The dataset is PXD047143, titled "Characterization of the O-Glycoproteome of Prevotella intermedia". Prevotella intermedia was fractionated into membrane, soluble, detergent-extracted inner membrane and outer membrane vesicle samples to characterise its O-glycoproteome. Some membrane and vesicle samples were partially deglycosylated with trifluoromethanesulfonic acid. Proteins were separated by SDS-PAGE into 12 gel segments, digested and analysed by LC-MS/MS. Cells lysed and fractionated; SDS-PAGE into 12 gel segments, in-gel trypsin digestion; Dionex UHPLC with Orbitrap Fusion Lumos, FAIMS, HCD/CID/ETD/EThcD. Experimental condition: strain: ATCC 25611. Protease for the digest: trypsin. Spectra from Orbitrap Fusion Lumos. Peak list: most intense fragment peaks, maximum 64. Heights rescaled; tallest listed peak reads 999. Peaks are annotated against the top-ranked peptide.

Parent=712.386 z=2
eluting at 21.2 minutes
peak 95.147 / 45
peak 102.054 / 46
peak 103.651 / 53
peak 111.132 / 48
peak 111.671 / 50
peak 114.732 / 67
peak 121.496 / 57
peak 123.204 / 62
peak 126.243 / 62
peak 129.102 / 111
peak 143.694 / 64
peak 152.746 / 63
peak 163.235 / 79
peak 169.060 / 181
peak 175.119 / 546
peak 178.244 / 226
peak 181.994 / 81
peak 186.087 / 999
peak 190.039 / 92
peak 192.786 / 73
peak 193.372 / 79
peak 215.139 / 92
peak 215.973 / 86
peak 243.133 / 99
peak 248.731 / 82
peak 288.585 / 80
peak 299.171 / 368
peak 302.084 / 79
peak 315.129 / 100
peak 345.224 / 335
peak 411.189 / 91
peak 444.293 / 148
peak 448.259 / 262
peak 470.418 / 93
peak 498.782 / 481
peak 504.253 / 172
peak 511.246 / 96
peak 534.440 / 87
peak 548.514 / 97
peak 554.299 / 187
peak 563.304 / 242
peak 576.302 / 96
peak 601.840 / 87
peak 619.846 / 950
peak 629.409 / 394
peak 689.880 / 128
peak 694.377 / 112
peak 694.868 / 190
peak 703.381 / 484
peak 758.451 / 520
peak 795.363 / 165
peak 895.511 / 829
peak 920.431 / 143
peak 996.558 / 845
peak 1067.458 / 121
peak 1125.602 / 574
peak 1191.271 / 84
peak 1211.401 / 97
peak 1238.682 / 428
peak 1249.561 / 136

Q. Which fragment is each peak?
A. 175.119 (y1) | 345.224 (y3) | 444.293 (y4) | 629.409 (y5) | 758.451 (y6) | 895.511 (y7) | 448.259 (y7++) | 996.558 (y8) | 498.782 (y8++) | 1125.602 (y9) | 563.304 (y9++) | 1238.682 (y10) | 619.846 (y10++) | 186.087 (b2) | 299.171 (b3) | 795.363 (b7) | 554.299 (y9-H2O++) | 169.060 (b2-NH3) | 411.189 (b4-NH3) | 511.246 (b5-H2O) | 703.381 (parent-H2O++) | 215.139 (internal LE-CO) | 243.133 (internal LE) | 102.054 (immonium E)

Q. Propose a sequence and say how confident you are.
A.
1) GQLETHEK[Carbamidomethyl]VAVR (confidence 0.90)

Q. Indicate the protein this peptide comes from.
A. Lipocalin-like domain-containing protein (CTM50_11430, A0A246ESX7), residues 70 to 81 (not unique: other genes encoding it, 3).